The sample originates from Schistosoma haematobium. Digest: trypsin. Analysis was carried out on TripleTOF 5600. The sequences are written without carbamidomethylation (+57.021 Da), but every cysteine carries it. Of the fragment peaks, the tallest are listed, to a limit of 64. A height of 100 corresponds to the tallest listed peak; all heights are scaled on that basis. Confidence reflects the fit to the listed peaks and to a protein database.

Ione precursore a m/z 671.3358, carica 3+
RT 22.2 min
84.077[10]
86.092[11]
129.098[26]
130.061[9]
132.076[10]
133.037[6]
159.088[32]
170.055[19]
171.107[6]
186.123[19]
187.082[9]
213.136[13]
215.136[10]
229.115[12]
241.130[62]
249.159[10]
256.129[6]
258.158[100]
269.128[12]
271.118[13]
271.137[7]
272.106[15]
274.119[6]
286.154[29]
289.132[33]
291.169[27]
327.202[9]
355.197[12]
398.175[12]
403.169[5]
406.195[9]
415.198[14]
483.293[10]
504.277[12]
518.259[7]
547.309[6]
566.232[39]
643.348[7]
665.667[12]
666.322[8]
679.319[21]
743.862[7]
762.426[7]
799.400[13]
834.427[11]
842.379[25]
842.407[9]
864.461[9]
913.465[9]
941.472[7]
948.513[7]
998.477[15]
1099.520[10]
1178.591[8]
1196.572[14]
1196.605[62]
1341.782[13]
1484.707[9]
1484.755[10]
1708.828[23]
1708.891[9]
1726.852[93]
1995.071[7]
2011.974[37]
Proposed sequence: WVEICKPTGVYICDGSK - confident
Modified residues: only the fixed ones
Theoretical neutral mass: 2010.9543 Da
Precursor error: +15.5 ppm
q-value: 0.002
Protein's organism: Schistosoma haematobium
Neutral mass: 2010.986 Da
Stretches of unproven order: W1-V2, C5-K6, G9-V10, G15-K17
Ion assignments:
291.169	y3
406.195	y4
566.232	y5
679.319	y6
842.379	y7
998.477	y9
1099.520	y10
1196.572	y11
1484.707	y13
799.400	y14 2+
1726.852	y15
286.154	b2
415.198	b3
913.465	b7
1708.828	y15-H2O
258.158	a2
665.667	precursor-NH3 3+
2011.974	precursor
256.129	int(PTG)
403.169	int(EIC)